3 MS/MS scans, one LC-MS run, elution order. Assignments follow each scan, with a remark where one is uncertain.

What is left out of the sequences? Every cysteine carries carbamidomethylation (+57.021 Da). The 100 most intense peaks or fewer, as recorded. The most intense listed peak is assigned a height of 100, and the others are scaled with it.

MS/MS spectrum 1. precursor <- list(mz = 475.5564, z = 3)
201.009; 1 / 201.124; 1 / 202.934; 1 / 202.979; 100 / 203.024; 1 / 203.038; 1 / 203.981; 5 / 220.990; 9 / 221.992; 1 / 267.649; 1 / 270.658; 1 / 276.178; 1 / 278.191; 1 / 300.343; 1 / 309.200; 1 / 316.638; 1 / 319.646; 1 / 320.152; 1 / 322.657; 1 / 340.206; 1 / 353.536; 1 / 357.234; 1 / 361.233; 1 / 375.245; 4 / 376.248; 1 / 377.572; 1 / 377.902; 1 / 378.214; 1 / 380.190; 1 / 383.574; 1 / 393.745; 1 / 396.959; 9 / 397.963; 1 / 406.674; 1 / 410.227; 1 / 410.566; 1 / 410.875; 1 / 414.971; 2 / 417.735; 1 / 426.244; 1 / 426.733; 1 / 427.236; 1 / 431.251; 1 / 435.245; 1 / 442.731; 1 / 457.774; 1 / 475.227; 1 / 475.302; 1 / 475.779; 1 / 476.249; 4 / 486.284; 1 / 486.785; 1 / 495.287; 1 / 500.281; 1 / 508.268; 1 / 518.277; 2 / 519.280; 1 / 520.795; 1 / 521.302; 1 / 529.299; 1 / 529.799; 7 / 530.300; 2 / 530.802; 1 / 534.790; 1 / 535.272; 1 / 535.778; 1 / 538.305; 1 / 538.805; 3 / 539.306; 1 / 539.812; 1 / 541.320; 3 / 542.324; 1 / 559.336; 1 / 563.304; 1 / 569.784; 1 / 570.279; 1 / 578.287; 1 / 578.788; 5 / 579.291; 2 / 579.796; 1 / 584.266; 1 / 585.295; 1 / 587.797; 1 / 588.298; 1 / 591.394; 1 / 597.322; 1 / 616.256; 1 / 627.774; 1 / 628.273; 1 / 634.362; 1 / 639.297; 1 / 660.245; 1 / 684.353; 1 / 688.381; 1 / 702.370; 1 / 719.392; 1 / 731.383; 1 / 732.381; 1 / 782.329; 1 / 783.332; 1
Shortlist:
- GLS(ph)GQR(+6)TPS(ph)PPR(+6) - 0.40
- GLSGQR(+6)T(ph)PS(ph)PPR(+6) - 0.30
- GLS(ph)GQR(+6)T(ph)PSPPR(+6) - 0.15
Fragment annotation (top candidate): y2 (278.191), y3 (375.245), y5 (639.297), y5^2+ (320.152), y10^2+ (627.774), y3-H2O (357.234), y5-H3PO4 (541.320), y7-H2O^2+ (442.731), y9-H3PO4^2+ (495.287), y9-H2O^2+ (535.272), y10-H3PO4^2+ (578.788), b7-H3PO4 (688.381), y3 iso1 (376.248), y9-H2O^2+ iso1 (535.778), y5-H3PO4 iso1 (542.324), y10-H3PO4^2+ iso1 (579.291), y10-H3PO4^2+ iso2 (579.796), y10^2+ iso1 (628.273)

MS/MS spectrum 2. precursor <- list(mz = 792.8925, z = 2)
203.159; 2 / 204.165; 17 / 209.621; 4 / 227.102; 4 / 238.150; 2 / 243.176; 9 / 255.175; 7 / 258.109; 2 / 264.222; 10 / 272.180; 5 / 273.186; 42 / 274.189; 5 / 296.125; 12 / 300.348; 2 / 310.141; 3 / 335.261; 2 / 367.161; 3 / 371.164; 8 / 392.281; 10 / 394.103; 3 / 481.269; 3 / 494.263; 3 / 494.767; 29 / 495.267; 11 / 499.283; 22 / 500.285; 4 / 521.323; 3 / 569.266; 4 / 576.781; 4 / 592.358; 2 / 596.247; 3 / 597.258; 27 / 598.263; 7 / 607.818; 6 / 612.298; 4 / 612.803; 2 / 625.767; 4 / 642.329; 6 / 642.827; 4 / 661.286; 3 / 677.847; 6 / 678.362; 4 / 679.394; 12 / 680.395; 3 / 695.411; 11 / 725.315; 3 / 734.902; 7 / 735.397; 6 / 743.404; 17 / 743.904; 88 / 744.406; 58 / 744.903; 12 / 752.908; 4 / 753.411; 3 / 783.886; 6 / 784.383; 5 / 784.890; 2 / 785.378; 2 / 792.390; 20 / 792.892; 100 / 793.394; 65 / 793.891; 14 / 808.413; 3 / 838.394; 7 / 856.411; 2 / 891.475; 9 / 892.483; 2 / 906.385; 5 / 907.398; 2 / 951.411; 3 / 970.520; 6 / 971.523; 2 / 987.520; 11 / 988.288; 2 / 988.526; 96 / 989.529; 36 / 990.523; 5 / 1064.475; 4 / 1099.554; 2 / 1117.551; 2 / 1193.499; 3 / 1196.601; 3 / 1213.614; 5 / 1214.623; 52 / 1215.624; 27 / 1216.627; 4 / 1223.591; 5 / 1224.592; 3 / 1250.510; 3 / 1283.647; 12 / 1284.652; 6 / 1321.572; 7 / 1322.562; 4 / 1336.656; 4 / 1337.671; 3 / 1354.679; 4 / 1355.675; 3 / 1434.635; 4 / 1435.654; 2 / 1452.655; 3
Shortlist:
- K(+4)AS(ph)PEPPDSAEGALK(+4) - 0.99
Fragment annotation: y2 (264.222), y3 (335.261), y4 (392.281), y5 (521.323), y6 (592.358), y7 (679.394), y9 (891.475), y10 (988.526), y10^2+ (494.767), y12 (1214.623), y12^2+ (607.818), y14 (1452.655), b2 (204.165), b3 (371.164), b5 (597.258), b8 (906.385), b10 (1064.475), b11 (1193.499), b12 (1250.510), b12^2+ (625.767), b13 (1321.572), b13^2+ (661.286), b14 (1434.635), y10-H2O (970.520), y11-H2O (1099.554), y12-H2O (1196.601), y13-H3PO4 (1283.647), y13-H3PO4^2+ (642.329), y14-H3PO4 (1354.679), y14-H3PO4^2+ (677.847), b3-H3PO4 (273.186), b5-H3PO4 (499.283), b8-H3PO4 (808.413), b12-H3PO4^2+ (576.781), b13-H3PO4 (1223.591), b13-H3PO4^2+ (612.298), b14-H3PO4 (1336.656), a5 (569.266), parent-H3PO4^2+ (743.904), parent-H2O^2+ (783.886), parent^2+ (792.892), int PE (227.102), int AEG (258.109), int PPD (310.141), int S(ph)PE (394.103), b3-H3PO4 iso1 (274.189), y10^2+ iso1 (495.267), b5-H3PO4 iso1 (500.285), b5 iso1 (598.263), b13-H3PO4^2+ iso1 (612.803), y13-H3PO4^2+ iso1 (642.827), y7 iso1 (680.395), parent-H3PO4^2+ iso1 (744.406), parent-H3PO4^2+ iso2 (744.903), parent-H2O^2+ iso1 (784.383), parent-H2O^2+ iso2 (784.890), parent^2+ iso1 (793.394), parent^2+ iso2 (793.891), y9 iso1 (892.483), y10-H2O iso1 (971.523), y10 iso1 (989.529), y12 iso1 (1215.624), y12 iso2 (1216.627), b13-H3PO4 iso1 (1224.592), y13-H3PO4 iso1 (1284.652), b14-H3PO4 iso1 (1337.671), y14-H3PO4 iso1 (1355.675)

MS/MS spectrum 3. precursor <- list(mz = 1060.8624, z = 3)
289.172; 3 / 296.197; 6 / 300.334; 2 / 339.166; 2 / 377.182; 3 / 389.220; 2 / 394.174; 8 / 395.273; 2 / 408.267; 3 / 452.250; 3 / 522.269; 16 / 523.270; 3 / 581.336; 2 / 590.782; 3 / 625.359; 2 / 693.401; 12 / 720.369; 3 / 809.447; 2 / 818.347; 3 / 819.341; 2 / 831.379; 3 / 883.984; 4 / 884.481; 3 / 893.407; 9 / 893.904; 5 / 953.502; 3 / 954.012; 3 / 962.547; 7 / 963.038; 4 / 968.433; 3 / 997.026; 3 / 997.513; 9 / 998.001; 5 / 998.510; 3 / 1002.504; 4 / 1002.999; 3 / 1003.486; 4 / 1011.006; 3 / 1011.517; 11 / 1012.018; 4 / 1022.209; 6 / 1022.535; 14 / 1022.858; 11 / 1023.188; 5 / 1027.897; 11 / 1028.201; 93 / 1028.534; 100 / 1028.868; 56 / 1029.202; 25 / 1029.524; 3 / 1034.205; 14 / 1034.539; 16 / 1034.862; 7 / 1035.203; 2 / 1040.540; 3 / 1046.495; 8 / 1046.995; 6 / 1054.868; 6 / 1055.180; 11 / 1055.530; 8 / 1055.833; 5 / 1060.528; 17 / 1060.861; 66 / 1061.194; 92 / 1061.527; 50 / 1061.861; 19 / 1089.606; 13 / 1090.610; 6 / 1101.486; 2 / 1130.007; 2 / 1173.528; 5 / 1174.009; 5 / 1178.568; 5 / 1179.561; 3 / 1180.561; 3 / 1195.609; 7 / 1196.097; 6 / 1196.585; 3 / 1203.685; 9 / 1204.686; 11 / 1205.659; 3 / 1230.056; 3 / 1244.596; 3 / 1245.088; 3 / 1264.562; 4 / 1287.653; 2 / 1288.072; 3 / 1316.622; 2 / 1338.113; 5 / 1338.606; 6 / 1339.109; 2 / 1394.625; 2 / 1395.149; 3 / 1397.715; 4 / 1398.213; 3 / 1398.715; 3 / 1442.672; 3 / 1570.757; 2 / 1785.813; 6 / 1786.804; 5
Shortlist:
- R(+6)GS(ph)MNNELLSPEFGPVR(+6)DPLADGVEGLGR(+6) - 0.90
Fragment annotation: y4 (408.267), y7 (693.401), y11 (1089.606), y17^2+ (883.984), y19^2+ (997.026), y20^2+ (1040.540), y26^2+ (1397.715), b9 (1101.486), b18^2+ (1046.495), b22^2+ (1244.596), b3-H3PO4 (289.172), b12-H3PO4 (1316.622), b18-H3PO4^2+ (997.513), b21-NH3^2+ (1178.568), b22-H3PO4^2+ (1195.609), parent-H3PO4^3+ (1028.201), parent-H2O^3+ (1054.868), parent-NH3^3+ (1055.180), parent^3+ (1060.861), y17^2+ iso1 (884.481), parent-H3PO4^3+ iso1 (1028.534), parent-H3PO4^3+ iso2 (1028.868), parent-H3PO4^3+ iso3 (1029.202), b18^2+ iso1 (1046.995), parent^3+ iso1 (1061.194), parent^3+ iso2 (1061.527), parent^3+ iso3 (1061.861), y11 iso1 (1090.610), b22^2+ iso1 (1245.088), y26^2+ iso1 (1398.213), y26^2+ iso2 (1398.715)

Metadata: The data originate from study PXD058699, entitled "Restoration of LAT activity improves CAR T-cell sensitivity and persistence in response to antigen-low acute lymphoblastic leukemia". Sample: Homo sapiens. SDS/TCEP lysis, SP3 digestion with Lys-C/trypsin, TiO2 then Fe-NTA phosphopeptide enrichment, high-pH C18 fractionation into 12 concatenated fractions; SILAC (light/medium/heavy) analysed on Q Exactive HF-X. Recorded for this sample: strain: Jurkat (CD22BBz CAR clone) co-incubated with NALM6; material: cells; time: 15 min co-incubation; extract: phosphopeptides (TiO2 and Fe-NTA enrichment); fraction: high pH fraction 11. Cleaved with trypsin. Fragmentation by HCD; spectra measured on Q Exactive HF-X.